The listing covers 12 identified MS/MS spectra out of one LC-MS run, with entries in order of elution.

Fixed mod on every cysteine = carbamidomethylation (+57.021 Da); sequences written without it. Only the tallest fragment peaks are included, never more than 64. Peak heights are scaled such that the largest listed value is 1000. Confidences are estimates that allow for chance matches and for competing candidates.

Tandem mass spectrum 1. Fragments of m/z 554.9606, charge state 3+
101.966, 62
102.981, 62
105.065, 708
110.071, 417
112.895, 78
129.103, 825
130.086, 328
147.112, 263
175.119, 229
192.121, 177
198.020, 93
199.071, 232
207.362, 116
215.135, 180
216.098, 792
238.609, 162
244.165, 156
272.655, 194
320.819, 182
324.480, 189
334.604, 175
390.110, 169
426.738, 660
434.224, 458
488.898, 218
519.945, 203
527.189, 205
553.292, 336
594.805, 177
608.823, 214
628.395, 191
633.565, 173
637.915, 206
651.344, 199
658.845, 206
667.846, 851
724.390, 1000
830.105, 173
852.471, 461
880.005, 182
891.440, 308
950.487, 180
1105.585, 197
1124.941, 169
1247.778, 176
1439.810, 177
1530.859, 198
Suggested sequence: SQLTQHQRLHTGEK
Certainty: 90%
Share of listed intensity explained: 44%
Residues the ladder does not order: S1-Q2, T4-Q5, H6-H10, T11-E13
Assigned peaks: 110.071 is immonium H; 129.103 is y1-H2O; 130.086 is y1-NH3; 147.112 is y1; 199.071 is b2-NH3; 216.098 is b2; 434.224 is y4; 553.292 is y9²⁺; 658.845 is y11-H2O²⁺; 667.846 is y11²⁺; 724.390 is y12²⁺; 1105.585 is y9

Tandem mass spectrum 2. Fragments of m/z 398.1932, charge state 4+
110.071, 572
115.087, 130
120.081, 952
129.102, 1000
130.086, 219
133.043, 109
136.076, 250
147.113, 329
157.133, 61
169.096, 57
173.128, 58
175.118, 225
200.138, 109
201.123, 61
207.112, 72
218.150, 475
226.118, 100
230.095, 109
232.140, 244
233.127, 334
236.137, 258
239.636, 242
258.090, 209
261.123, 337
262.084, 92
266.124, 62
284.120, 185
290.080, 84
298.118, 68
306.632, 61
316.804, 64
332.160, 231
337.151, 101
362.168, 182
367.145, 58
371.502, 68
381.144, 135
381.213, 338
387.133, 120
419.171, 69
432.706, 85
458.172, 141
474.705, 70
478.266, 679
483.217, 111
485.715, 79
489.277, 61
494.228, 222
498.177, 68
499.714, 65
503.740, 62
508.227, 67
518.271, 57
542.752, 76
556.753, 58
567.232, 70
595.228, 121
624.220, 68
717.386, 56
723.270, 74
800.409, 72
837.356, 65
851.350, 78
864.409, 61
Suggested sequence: PCEAHQNKFPYAK
Certainty: 99%
Share of listed intensity explained: 71%
Residues the ladder does not order: P1-C2, Q6-N7
Assigned peaks: 110.071 is immonium H; 120.081 is immonium F; 129.102 is y1-H2O; 130.086 is y1-NH3; 133.043 is immonium C(cam); 136.076 is immonium Y; 147.113 is y1; 200.138 is y2-H2O; 201.123 is y2-NH3; 218.150 is y2; 230.095 is a2; 233.127 is internal-PY-CO; 239.636 is y4²⁺; 258.090 is b2; 261.123 is internal-PY; 262.084 is internal-CE-CO; 266.124 is internal-HQ; 290.080 is internal-CE; 298.118 is b5²⁺; 332.160 is internal-PYA; 371.502 is b9³⁺; 381.213 is y3; 387.133 is b3; 419.171 is b7²⁺; 458.172 is b4; 474.705 is b8-NH3²⁺; 478.266 is y4; 483.217 is b8²⁺; 498.177 is internal-CEAH; 518.271 is internal-QNKF; 556.753 is b9²⁺; 567.232 is a5; 595.228 is b5

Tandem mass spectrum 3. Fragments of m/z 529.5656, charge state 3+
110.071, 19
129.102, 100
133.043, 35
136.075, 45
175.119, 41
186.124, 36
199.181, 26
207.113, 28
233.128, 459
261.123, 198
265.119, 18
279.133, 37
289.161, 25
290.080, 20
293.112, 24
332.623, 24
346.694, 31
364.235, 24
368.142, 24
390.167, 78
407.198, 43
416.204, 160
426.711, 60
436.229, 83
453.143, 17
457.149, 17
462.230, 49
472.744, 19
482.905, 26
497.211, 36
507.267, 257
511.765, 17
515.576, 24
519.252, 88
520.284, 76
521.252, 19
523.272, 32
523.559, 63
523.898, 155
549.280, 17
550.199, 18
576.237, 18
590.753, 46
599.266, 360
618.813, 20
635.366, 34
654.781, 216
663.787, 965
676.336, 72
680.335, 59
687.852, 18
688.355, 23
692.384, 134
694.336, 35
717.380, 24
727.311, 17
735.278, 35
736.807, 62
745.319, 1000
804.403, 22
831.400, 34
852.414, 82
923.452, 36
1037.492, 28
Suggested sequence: PYECNACGKAFNR
Certainty: 99%
Share of listed intensity explained: 79%
Residues the ladder does not order: none
Assigned peaks: 133.043 is immonium C(cam); 136.075 is immonium Y; 175.119 is y1; 186.124 is internal-GK; 233.128 is a2; 261.123 is b2; 265.119 is internal-YE-CO; 289.161 is y2; 290.080 is internal-EC; 293.112 is internal-YE; 346.694 is y6²⁺; 390.167 is b3; 426.711 is y7²⁺; 436.229 is y3; 453.143 is internal-YEC; 462.230 is y8²⁺; 507.267 is y4; 519.252 is y9²⁺; 523.559 is prec-H2O³⁺; 550.199 is b4; 576.237 is b10²⁺; 590.753 is y10-NH3²⁺; 599.266 is y10²⁺; 635.366 is y5; 654.781 is y11-H2O²⁺; 663.787 is y11²⁺; 692.384 is y6; 735.278 is b6; 736.807 is y12-NH3²⁺; 745.319 is y12²⁺; 852.414 is y7; 923.452 is y8; 1037.492 is y9

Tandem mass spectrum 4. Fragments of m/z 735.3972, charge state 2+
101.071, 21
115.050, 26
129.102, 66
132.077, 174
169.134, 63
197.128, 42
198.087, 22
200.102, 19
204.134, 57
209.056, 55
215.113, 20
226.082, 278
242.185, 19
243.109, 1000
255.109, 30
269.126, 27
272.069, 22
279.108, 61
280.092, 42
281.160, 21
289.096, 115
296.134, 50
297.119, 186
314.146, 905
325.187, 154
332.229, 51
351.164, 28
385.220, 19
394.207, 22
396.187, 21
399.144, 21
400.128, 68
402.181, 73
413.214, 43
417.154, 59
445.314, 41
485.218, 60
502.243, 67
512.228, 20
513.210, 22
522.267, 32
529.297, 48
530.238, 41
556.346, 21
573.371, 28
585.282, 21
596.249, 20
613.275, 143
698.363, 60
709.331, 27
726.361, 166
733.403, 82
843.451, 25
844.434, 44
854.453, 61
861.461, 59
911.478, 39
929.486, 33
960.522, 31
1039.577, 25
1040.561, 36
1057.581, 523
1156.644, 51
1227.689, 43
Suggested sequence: NQAVPVQCQLKGK
Certainty: 99%
Share of listed intensity explained: 81%
Residues the ladder does not order: N1-Q2, G12-K13
Assigned peaks: 101.071 is immonium Q; 129.102 is y1-H2O; 169.134 is internal-VP-CO; 197.128 is internal-VP; 200.102 is internal-QA; 204.134 is y2; 215.113 is a2; 226.082 is b2-NH3; 242.185 is internal-LK; 243.109 is b2; 289.096 is internal-QC; 296.134 is b3-H2O; 297.119 is b3-NH3; 314.146 is b3; 325.187 is internal-PVQ; 332.229 is y3; 385.220 is a4; 396.187 is b4-NH3; 402.181 is internal-CQL; 413.214 is b4; 417.154 is internal-QCQ; 445.314 is y4; 485.218 is internal-PVQC; 529.297 is y9²⁺; 530.238 is internal-QCQL; 556.346 is y5-NH3; 573.371 is y5; 613.275 is internal-PVQCQ; 726.361 is internal-PVQCQL; 733.403 is y6; 844.434 is y7-NH3; 861.461 is y7; 960.522 is y8; 1040.561 is y9-NH3; 1057.581 is y9; 1156.644 is y10; 1227.689 is y11

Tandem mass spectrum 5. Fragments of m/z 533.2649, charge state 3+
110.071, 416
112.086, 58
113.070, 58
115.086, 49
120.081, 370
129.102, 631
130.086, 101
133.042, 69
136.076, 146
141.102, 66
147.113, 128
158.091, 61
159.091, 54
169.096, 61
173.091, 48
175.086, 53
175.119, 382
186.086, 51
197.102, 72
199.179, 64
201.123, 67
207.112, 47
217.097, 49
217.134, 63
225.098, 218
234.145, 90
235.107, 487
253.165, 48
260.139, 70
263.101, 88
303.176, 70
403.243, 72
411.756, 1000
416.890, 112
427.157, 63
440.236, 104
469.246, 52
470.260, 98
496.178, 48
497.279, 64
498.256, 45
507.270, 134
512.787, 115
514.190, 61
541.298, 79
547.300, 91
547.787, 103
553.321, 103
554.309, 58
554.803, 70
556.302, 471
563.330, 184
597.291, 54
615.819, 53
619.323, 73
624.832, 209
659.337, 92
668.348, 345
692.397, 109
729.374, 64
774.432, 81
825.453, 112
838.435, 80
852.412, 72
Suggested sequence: DFSHSSDLRIHQR
Certainty: 99%
Share of listed intensity explained: 60%
Residues the ladder does not order: D1-F2, S6-D7, L8-R9
Assigned peaks: 110.071 is immonium H; 112.086 is immonium R-NH3; 120.081 is immonium F; 158.091 is y1-NH3; 175.119 is y1; 197.102 is internal-SH-CO; 225.098 is internal-SH; 235.107 is a2; 263.101 is b2; 303.176 is y2; 403.243 is y6-NH3²⁺; 411.756 is y6²⁺; 416.890 is y10³⁺; 427.157 is internal-HSSD; 440.236 is y3; 512.787 is y8²⁺; 547.300 is y9-H2O²⁺; 547.787 is y9-NH3²⁺; 553.321 is y4; 556.302 is y9²⁺; 624.832 is y10²⁺; 659.337 is y11-H2O²⁺; 668.348 is y11²⁺; 692.397 is y5-NH3

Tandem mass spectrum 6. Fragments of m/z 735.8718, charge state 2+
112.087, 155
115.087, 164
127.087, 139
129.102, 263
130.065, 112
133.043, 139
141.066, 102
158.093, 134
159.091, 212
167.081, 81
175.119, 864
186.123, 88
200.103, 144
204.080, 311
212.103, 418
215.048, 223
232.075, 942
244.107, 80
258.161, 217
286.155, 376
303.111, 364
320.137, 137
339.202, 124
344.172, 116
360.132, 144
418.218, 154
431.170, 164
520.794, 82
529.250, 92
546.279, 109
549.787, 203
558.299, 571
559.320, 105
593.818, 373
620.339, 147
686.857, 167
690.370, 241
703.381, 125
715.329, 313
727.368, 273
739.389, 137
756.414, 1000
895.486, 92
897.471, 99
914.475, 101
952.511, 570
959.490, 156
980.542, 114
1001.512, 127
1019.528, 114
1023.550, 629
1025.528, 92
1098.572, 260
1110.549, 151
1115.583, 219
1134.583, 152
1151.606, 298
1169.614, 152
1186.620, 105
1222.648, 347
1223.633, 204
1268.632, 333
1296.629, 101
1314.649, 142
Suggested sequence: ACAQAGRPLQGWR
Certainty: 99%
Share of listed intensity explained: 57%
Residues the ladder does not order: A1-C2, A5-R7, P8-L9
Assigned peaks: 112.087 is immonium R-NH3; 133.043 is immonium C(cam); 158.093 is y1-NH3; 159.091 is immonium W; 175.119 is y1; 200.103 is internal-AQ; 204.080 is a2; 232.075 is b2; 244.107 is internal-GW; 303.111 is b3; 339.202 is internal-PLQ; 344.172 is y2-NH3; 360.132 is internal-CAQ; 418.218 is y3; 431.170 is b4; 520.794 is y9²⁺; 529.250 is y4-NH3; 546.279 is y4; 620.339 is y11²⁺; 715.329 is b7; 739.389 is y6-NH3; 756.414 is y6; 895.486 is y7-NH3; 952.511 is y8-NH3; 1023.550 is y9-NH3; 1110.549 is b11; 1151.606 is y10-NH3; 1222.648 is y11-NH3; 1268.632 is a12; 1296.629 is b12

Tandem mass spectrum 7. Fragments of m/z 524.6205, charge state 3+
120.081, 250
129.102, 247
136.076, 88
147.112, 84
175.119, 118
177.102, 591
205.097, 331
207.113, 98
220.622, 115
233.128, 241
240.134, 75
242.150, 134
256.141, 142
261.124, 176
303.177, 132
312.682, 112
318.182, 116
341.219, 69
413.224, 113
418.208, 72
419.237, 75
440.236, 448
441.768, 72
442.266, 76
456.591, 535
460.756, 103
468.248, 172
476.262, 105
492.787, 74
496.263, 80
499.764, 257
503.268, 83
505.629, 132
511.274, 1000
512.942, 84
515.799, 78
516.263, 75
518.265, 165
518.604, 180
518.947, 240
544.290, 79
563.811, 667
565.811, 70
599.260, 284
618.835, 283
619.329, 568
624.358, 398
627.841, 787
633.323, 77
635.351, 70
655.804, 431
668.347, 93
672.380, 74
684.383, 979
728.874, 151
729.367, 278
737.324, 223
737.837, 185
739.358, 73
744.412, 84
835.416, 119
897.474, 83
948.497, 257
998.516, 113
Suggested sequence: GFIQKTCLIAHQR
Certainty: 99%
Share of listed intensity explained: 65%
Residues the ladder does not order: G1-F2
Assigned peaks: 120.081 is immonium F; 175.119 is y1; 177.102 is a2; 205.097 is b2; 220.622 is y3²⁺; 242.150 is internal-IQ; 256.141 is y4²⁺; 303.177 is y2; 312.682 is y5²⁺; 318.182 is b3; 418.208 is b7²⁺; 440.236 is y3; 456.591 is y11³⁺; 499.764 is y8²⁺; 503.268 is internal-KTCL; 511.274 is y4; 518.947 is prec-NH3³⁺; 563.811 is y9²⁺; 618.835 is y10-H2O²⁺; 619.329 is y10-NH3²⁺; 624.358 is y5; 627.841 is y10²⁺; 684.383 is y11²⁺; 835.416 is b7; 897.474 is y7; 948.497 is b8; 998.516 is y8

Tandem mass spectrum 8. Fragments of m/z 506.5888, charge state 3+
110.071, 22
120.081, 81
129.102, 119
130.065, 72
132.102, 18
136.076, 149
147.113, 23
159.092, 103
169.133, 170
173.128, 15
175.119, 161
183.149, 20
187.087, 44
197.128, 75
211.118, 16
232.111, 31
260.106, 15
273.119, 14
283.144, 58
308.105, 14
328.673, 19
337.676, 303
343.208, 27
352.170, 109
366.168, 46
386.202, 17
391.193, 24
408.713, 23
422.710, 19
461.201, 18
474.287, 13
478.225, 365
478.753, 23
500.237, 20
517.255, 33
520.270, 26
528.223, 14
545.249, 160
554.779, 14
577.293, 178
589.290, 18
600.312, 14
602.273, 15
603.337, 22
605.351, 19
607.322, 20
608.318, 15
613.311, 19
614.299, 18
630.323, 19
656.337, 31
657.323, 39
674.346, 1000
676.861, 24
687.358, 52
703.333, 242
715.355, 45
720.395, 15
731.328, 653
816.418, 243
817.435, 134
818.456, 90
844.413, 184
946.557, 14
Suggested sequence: AREGMWIPVSTDR
Certainty: 99%
Share of listed intensity explained: 74%
Residues the ladder does not order: A1-M5, T11-D12
Assigned peaks: 159.092 is immonium W; 169.133 is internal-PV-CO; 175.119 is y1; 197.128 is internal-PV; 211.118 is b2-NH3; 273.119 is y2-NH3; 328.673 is y6-H2O²⁺; 337.676 is y6²⁺; 366.168 is b6²⁺; 391.193 is y3; 422.710 is b7²⁺; 461.201 is y4-NH3; 478.225 is y4; 500.237 is internal-PVSTD; 517.255 is a5; 528.223 is b5-NH3; 545.249 is b5; 577.293 is y5; 656.337 is y6-H2O; 657.323 is y6-NH3; 674.346 is y6; 703.333 is a6; 731.328 is b6; 816.418 is a7; 844.413 is b7

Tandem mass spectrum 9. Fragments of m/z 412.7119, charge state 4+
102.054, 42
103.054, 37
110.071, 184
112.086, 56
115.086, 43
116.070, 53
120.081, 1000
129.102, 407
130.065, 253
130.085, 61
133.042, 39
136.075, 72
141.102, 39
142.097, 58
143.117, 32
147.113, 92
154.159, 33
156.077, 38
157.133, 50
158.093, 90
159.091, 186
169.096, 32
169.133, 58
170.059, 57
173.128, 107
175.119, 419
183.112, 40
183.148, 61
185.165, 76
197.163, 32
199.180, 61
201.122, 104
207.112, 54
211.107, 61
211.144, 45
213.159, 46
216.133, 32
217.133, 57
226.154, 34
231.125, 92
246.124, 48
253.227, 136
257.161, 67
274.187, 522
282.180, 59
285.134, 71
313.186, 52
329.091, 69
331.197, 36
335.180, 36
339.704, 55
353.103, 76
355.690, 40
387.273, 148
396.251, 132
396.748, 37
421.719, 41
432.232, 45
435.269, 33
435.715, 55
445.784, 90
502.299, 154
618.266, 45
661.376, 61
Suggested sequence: FPSKHFSWEDIVR
Certainty: 90%
Share of listed intensity explained: 50%
Residues the ladder does not order: F1-E9
Assigned peaks: 102.054 is immonium E; 110.071 is immonium H; 112.086 is immonium R-NH3; 120.081 is immonium F; 158.093 is y1-NH3; 159.091 is immonium W; 175.119 is y1; 185.165 is internal-IV-CO; 213.159 is internal-IV; 216.133 is internal-SK; 217.133 is a2; 257.161 is y2-NH3; 274.187 is y2; 285.134 is internal-HF; 313.186 is internal-PSK; 387.273 is y3; 502.299 is y4

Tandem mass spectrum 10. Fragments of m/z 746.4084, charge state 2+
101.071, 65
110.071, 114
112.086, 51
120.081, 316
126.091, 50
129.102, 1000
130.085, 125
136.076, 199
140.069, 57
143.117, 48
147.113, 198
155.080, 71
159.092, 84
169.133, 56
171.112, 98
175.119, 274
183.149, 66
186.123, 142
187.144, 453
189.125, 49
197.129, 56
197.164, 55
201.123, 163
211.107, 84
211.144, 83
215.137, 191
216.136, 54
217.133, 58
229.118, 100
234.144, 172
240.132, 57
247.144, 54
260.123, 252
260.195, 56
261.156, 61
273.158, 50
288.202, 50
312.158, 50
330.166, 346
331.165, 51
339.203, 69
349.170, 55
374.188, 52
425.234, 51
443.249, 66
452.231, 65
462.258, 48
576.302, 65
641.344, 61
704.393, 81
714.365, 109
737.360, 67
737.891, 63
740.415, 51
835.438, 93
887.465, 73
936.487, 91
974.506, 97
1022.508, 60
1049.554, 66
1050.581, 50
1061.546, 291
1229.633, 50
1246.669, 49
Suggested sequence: TLDLLTMKNLDSK
Certainty: 99%
Share of listed intensity explained: 46%
Residues the ladder does not order: T1-L2
Assigned peaks: 129.102 is y1-H2O; 130.085 is y1-NH3; 147.113 is y1; 187.144 is a2; 197.129 is b2-H2O; 215.137 is b2; 216.136 is y2-H2O; 234.144 is y2; 312.158 is b3-H2O; 330.166 is b3; 331.165 is y3-H2O; 349.170 is y3; 374.188 is internal-MKN; 425.234 is b4-H2O; 443.249 is b4; 462.258 is y4; 576.302 is y5; 704.393 is y6; 737.891 is prec-NH3²⁺; 835.438 is y7; 936.487 is y8; 1049.554 is y9

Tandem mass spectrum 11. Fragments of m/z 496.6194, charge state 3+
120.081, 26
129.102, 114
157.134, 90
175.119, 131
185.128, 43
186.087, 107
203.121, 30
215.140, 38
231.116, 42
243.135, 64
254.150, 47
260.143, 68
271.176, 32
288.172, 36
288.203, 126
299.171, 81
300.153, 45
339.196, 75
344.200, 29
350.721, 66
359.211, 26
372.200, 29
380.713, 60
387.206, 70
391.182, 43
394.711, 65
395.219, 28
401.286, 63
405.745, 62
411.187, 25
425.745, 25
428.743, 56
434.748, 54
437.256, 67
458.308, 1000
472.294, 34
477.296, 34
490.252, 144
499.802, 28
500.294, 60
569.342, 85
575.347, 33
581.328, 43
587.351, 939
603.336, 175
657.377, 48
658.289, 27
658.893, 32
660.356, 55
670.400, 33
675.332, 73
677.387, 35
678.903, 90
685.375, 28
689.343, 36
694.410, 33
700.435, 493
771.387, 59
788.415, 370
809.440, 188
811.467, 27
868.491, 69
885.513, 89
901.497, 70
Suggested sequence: MKMVIGQLEGILR
Certainty: 99%
Share of listed intensity explained: 77%
Residues the ladder does not order: none
Assigned peaks: 175.119 is y1; 186.087 is internal-GQ; 203.121 is internal-MV-CO; 215.140 is internal-LE-CO; 231.116 is internal-MV; 243.135 is internal-LE; 260.143 is b2; 271.176 is y2-NH3; 288.203 is y2; 299.171 is internal-IGQ; 300.153 is internal-LEG; 344.200 is internal-MVI; 350.721 is y6²⁺; 359.211 is internal-KMV; 391.182 is b3; 394.711 is b7²⁺; 401.286 is y3; 405.745 is y7-H2O²⁺; 434.748 is y8-NH3²⁺; 458.308 is y4; 472.294 is internal-KMVI; 490.252 is b4; 499.802 is y9²⁺; 569.342 is y5-H2O; 587.351 is y5; 603.336 is b5; 660.356 is b6; 678.903 is y12²⁺; 700.435 is y6; 771.387 is b7-NH3; 788.415 is b7; 811.467 is y7-NH3; 868.491 is y8-NH3; 885.513 is y8; 901.497 is b8

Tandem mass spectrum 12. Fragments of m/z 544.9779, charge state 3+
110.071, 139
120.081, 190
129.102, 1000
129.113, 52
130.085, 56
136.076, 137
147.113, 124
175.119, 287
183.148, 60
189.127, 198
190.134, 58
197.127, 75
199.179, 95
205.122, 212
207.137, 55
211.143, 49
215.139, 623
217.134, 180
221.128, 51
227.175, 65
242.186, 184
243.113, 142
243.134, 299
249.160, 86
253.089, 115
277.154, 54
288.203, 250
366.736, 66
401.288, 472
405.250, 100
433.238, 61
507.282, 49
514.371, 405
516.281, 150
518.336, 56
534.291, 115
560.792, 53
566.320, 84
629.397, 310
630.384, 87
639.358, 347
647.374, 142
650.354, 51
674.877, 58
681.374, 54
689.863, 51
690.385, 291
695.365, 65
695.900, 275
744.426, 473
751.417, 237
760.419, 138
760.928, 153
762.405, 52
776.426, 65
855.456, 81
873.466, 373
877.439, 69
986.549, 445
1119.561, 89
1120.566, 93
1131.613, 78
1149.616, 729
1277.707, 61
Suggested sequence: IELKYLEDDLLLR
Certainty: 99%
Share of listed intensity explained: 64%
Residues the ladder does not order: none
Assigned peaks: 129.113 is immonium R; 136.076 is immonium Y; 175.119 is y1; 199.179 is internal-LL-CO; 215.139 is a2; 227.175 is internal-LL; 242.186 is internal-LK; 243.134 is b2; 249.160 is internal-YL-CO; 277.154 is internal-YL; 288.203 is y2; 401.288 is y3; 405.250 is internal-LKY; 507.282 is y12³⁺; 514.371 is y4; 518.336 is internal-LKYL; 534.291 is internal-ELKY; 629.397 is y5; 639.358 is y10²⁺; 647.374 is b5; 695.900 is y11²⁺; 744.426 is y6; 751.417 is y12-H2O²⁺; 760.419 is y12²⁺; 855.456 is y7-H2O; 873.466 is y7; 986.549 is y8; 1119.561 is b9; 1120.566 is b9 M+1; 1131.613 is y9-H2O; 1149.616 is y9; 1277.707 is y10

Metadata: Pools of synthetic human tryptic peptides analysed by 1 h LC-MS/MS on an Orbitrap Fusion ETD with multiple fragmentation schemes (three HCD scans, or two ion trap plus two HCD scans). Ions fragmented via HCD. These are synthetic peptides, not a digest.